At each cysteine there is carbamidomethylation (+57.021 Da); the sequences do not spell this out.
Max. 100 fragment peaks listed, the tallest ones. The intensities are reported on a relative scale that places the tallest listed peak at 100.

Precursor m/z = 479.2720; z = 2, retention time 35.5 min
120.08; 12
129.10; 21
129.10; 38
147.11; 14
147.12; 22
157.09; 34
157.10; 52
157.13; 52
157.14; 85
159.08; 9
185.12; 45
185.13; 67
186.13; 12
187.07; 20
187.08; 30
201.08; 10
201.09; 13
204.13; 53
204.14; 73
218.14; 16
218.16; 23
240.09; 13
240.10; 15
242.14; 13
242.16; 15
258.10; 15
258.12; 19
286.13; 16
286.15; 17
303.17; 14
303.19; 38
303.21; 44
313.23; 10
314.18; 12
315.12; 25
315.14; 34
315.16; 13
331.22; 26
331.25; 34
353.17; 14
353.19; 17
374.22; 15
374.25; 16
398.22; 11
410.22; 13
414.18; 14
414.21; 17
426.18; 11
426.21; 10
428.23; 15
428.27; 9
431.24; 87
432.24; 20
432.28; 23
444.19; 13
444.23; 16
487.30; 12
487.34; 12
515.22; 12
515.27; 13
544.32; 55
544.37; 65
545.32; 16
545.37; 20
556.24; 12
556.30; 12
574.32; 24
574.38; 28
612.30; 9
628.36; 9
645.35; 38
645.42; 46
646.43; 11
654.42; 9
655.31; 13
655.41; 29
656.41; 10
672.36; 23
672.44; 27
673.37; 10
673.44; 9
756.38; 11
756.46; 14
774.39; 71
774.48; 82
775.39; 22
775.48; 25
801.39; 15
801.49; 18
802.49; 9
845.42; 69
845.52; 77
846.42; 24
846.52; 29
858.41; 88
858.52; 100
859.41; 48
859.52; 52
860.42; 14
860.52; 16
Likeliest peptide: VGEQIGAVGK (0.99)
Formula: C41H72N12O14 | Bonds covered: 9 of 9 | Observed mass: 956.529 Da
Fragment annotation:
147.12 → y1
204.14 → y2
303.21 → y3
374.25 → y4
431.24 → y5
544.37 → y6
672.44 → y7
801.49 → y8
858.52 → y9
157.14 → b2
286.15 → b3
414.21 → b4
655.31 → b7
187.08 → y2-NH3
129.10 → a2
258.12 → a3
432.24 → y5 isotope
545.32 → y6 isotope
673.37 → y7 isotope
802.49 → y8 isotope
859.41 → y9 isotope

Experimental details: Proteins were proteolysed with trypsin. Instrument used: Orbitrap Fusion Lumos. Fragment masses are of low resolution, good to about 0.5 m/z.